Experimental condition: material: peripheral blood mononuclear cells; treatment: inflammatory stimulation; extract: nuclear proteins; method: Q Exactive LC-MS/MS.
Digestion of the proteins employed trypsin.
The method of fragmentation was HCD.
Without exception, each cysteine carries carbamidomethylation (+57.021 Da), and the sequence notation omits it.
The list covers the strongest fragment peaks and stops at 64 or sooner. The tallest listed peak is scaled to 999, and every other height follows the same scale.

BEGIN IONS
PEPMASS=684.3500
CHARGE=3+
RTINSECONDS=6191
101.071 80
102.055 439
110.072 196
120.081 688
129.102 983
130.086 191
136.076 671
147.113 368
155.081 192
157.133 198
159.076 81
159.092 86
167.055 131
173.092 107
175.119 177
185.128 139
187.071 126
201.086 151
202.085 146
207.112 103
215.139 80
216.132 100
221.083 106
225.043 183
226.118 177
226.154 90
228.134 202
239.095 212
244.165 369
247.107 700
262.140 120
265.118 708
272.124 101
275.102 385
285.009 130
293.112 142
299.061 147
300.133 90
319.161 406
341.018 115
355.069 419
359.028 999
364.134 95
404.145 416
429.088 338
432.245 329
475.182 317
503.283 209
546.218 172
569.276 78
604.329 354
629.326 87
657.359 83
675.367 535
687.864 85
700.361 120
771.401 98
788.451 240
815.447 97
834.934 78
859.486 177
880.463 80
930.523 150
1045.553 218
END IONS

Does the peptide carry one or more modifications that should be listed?
Nope.

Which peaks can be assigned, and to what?
102.055 a1; 129.102 y1-H2O; 130.086 y1-NH3; 136.076 imm(Y); 147.113 y1; 155.081 int AT-H2O; 157.133 int AL-CO; 159.076 int DA-CO; 173.092 int AT; 185.128 int AL; 187.071 int DA; 201.086 int EA; 216.132 int SK; 228.134 int LN; 262.140 y2; 265.118 a2; 272.124 int EAA; 275.102 b2-H2O; 293.112 b2; 319.161 y3; 404.145 b3-H2O; 432.245 y4; 475.182 b4-H2O; 503.283 y5; 546.218 b5-H2O; 604.329 y6; 657.359 y7-H2O; 675.367 y7; 687.864 y14++; 788.451 y8; 815.447 y17++; 859.486 y9; 930.523 y10; 1045.553 y11

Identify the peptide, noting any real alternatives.
EYEAALNSKDAALATALGDK [very high, 99%]

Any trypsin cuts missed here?
No cut occurred after K9, so the count is 1.

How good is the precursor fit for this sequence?
Taking 684.3479 as the calculated m/z, the error equals +3.1 ppm.